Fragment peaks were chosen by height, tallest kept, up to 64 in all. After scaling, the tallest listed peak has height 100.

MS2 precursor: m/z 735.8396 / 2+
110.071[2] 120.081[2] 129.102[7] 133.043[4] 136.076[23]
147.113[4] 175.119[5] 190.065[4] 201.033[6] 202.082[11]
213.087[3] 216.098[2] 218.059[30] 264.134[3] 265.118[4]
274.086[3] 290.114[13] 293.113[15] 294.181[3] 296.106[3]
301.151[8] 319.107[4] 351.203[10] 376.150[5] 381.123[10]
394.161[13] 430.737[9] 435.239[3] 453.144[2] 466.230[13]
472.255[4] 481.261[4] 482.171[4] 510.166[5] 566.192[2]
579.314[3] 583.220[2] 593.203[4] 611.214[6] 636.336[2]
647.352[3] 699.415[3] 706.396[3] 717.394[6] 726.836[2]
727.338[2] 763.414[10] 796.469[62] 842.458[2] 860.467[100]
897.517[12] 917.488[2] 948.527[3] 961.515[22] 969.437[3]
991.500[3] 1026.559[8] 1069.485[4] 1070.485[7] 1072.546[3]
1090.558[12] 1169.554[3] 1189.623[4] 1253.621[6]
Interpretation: GC(+57.02)YETPGGTIM(+15.99)LR (confident)
Modifications: carbamidomethylation on C2 and oxidation on M11
Monoisotopic mass: 1469.6643 Da
Intensity explained: 75%
Backbone bonds with an ion: 8 of 12
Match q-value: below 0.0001
Interpreted peaks:
- C(cam) immonium, 133.043
- Y immonium, 136.076
- y1, 175.119
- a2, 190.065
- GGT internal, 216.098
- b2, 218.059
- YE-CO internal, 265.118
- YE internal, 293.113
- YET-H2O internal, 376.150
- b3, 381.123
- YET internal, 394.161
- y8^2, 430.737
- y3, 435.239
- C(+57.02)YE internal, 453.144
- y9-H2O^2, 472.255
- y9^2, 481.261
- a4, 482.171
- b4, 510.166
- a5, 583.220
- b5-H2O, 593.203
- b5, 611.214
- y7-CH4SO, 699.415
- y6, 706.396
- precursor-H2O^2, 726.836
- precursor-H2O^2 M+1, 727.338
- y7, 763.414
- y8-CH4SO, 796.469
- y8-H2O, 842.458
- y8, 860.467
- y9-CH4SO, 897.517
- y9, 961.515
- y10-CH4SO, 1026.559
- y10-H2O, 1072.546
- y10, 1090.558
- y11-CH4SO, 1189.623
- y11, 1253.621

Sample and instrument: The study's record names Sulfurospirillum multivorans and Sulfurospirillum cavolei NBRC 109482. Cells lysed by bead mill; crude extract run briefly into SDS gel, band excised, reduced, alkylated, trypsin digested, ZipTip desalted; nano-LC C18 90 min gradient, Orbitrap Fusion DDA with HCD. Recorded for this sample: material: cells; extract: crude extract, short SDS gel cleanup. enzyme=trypsin. Run on Orbitrap Fusion, fragmented with HCD.